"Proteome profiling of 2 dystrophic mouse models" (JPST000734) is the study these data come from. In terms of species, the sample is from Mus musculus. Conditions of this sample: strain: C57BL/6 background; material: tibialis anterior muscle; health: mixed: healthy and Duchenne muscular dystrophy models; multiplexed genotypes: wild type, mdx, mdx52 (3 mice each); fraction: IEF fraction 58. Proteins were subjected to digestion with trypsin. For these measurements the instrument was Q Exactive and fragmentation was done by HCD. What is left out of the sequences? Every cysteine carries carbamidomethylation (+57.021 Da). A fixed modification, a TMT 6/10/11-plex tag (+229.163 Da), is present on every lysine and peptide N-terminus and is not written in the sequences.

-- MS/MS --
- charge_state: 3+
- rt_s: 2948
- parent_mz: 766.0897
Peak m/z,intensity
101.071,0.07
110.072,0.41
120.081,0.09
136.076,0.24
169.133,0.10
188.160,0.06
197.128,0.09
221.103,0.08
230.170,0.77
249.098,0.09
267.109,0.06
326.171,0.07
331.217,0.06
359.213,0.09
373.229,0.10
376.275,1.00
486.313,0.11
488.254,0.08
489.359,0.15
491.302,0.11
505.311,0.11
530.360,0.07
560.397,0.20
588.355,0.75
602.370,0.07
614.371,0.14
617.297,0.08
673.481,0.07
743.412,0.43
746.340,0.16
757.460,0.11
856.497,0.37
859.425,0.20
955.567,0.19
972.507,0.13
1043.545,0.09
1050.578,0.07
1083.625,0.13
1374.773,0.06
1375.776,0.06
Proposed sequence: E[Methyl]LQELVQYPVEHPDK
Estimated confidence: highly likely, 90%
Lower-ranked matches: none
Error: -1.9 ppm
Intensity explained: 73%
Observed mass: 2295.247 Da
Annotated peaks: immonium Q 101.07, immonium H 110.07, immonium Y 136.08, int(PV-CO) 169.13, int(PV) 197.13, intact tag 230.17, int(EH-H2O) 249.10, int(EH) 267.11, int(PVE) 326.17, b1+ 373.23, y1+ 376.28, b2+ 486.31, int(VQYP) 488.25, y2+ 491.30, y3+ 588.36, b3+ 614.37, b4+ 743.41, b5+ 856.50, b6+ 955.57, y7+ 1050.58, b7+ 1083.63